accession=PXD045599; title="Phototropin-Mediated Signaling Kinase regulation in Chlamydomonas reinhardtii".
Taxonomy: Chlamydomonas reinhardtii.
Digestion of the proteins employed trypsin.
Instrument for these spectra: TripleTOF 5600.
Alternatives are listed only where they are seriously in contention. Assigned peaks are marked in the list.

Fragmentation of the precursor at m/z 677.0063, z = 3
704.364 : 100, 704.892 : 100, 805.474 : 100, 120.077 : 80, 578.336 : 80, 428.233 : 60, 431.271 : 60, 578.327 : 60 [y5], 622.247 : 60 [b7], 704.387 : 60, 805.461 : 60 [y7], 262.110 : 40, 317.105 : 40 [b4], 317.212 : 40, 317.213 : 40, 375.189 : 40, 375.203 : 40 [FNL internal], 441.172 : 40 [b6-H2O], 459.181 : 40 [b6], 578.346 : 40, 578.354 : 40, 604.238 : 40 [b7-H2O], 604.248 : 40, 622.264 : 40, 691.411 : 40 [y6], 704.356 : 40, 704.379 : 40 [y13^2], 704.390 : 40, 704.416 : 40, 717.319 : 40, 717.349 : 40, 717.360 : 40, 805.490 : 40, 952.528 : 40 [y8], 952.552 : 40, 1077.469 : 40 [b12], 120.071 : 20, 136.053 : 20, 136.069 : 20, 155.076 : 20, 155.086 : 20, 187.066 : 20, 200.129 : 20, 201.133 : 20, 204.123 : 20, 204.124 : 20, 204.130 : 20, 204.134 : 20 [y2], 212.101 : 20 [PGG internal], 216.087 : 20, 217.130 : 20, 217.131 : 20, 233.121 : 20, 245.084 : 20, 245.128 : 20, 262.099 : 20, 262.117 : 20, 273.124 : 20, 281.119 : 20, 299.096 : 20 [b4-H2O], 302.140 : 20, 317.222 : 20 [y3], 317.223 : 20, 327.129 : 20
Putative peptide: GSGDAAYPGGPFFNLFNLGK (0.90)
Molecular formula: C95H133N23O27
Monoisotopic mass: 2027.9741 Da
Precursor error: +11.3 ppm
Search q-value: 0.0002
Observed mass: 2027.997 Da
Order taken from the database: G1-D4, P8-F12, F16-N17, G19-K20